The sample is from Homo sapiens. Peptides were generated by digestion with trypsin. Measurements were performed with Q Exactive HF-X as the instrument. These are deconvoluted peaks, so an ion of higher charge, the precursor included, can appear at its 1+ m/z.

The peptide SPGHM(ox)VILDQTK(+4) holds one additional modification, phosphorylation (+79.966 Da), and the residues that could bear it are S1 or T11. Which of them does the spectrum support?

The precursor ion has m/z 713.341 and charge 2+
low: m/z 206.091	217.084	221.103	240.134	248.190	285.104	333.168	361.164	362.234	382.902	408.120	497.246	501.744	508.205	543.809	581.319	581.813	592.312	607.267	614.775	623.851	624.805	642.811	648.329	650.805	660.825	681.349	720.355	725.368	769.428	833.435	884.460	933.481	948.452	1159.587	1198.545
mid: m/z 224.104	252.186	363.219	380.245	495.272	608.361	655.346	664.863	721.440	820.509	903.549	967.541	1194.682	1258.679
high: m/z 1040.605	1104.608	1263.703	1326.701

The peptide is S(ph)PGHM(ox)VILDQTK(+4), with the modification on S1. The site that agrees with y7 at 820.509, y9 at 1104.608 and y11 at 1258.679 is S1 and not T11.

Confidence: 0.99
Ion assignments: 224.104 [b3-H3PO4], 252.186 [y2], 285.104 [internal HM(ox)], 361.164 [b4-H3PO4], 362.234 [y3-H2O], 363.219 [y3-NH3], 380.245 [y3], 495.272 [y4], 581.319 [y10^2], 581.813 [y10^2+i], 607.267 [b6-H3PO4], 608.361 [y5], 681.349 [p-CH4SO^2], 720.355 [b7-H3PO4], 721.440 [y6], 820.509 [y7], 833.435 [b8-H3PO4], 903.549 [y8-CH4SO], 967.541 [y8], 1040.605 [y9-CH4SO], 1104.608 [y9], 1194.682 [y11-CH4SO], 1258.679 [y11]